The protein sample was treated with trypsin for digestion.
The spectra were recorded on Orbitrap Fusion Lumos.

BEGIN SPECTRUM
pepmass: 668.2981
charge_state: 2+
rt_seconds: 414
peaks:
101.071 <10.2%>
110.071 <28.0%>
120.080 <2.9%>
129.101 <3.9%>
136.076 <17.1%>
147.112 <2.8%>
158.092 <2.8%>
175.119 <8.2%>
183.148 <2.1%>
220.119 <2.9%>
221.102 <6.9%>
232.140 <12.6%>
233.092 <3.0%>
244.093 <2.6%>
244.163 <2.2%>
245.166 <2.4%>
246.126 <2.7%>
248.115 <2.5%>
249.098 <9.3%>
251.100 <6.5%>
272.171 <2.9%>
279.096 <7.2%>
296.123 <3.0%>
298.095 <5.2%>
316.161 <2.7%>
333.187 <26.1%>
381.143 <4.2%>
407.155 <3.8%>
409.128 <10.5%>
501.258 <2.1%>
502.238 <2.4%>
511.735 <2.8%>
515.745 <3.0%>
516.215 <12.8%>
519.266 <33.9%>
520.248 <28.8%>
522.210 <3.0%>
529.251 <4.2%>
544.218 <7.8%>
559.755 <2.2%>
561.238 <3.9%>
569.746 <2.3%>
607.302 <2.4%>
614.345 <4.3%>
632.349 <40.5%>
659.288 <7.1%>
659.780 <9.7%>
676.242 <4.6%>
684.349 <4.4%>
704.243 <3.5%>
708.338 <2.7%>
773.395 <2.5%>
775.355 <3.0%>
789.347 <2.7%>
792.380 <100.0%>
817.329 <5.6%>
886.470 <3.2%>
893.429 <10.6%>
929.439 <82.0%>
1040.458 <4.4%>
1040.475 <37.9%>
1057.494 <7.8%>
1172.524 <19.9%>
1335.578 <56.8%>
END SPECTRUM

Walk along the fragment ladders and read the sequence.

The uncharged mass of the precursor at m/z 668.2981 (2+) is 1334.582 Da.

From a start of water plus a proton (19.018), the y ions read from the C-terminal end:
y1 175.119: +156.101 = R
y2 232.140: +57.021 = G
y3 333.187: +101.047 = T
y4 519.266: +186.079 = W
y5 632.349: +113.083 = L/I
y6 792.380: +160.031 = C(+57.02)
y7 929.439: +137.059 = H
y8 1057.494: +128.055 = Q
y9 1172.524: +115.030 = D
MH+ exceeds the last y ion by 163.06, corresponding to Y

From a start of one proton (1.007), the b ions read from the N-terminal end:
b2 279.096: +278.089 = a gap that may be D + Y, or M + M(+15.99) (this step gives no order)
b3 407.155: +128.059 = Q
b4 544.218: +137.063 = H
b5 704.243: +160.025 = C(+57.02)
b6 817.329: +113.086 = L/I

YDQHC(+57.02)LWTGR is the matched peptide, and its calculated mass is 1334.583 Da. Caveat: nothing in these steps tells L from I.

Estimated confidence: 0.99
Marked peaks: 101.07: imm Q, 110.07: imm H, 136.08: imm Y, 158.09: y1-NH3+, 175.12: y1+, 232.14: y2+, 244.09: internal-DQ, 251.10: a2+, 279.10: b2+, 298.10: internal-HC(+57.02), 316.16: y3-NH3+, 333.19: y3+, 407.16: b3+, 501.26: y4-H2O+, 502.24: y4-NH3+, 516.22: a4+, 519.27: y4+, 520.25: y8-H2O++, 529.25: y8++, 544.22: b4+, 614.35: y5-H2O+, 632.35: y5+, 659.29: precursor-H2O++, 659.78: precursor-NH3++, 704.24: b5+, 775.36: y6-NH3+, 792.38: y6+, 817.33: b6+, 929.44: y7+, 1040.48: y8-NH3+, 1057.49: y8+, 1172.52: y9+, 1335.58: precursor+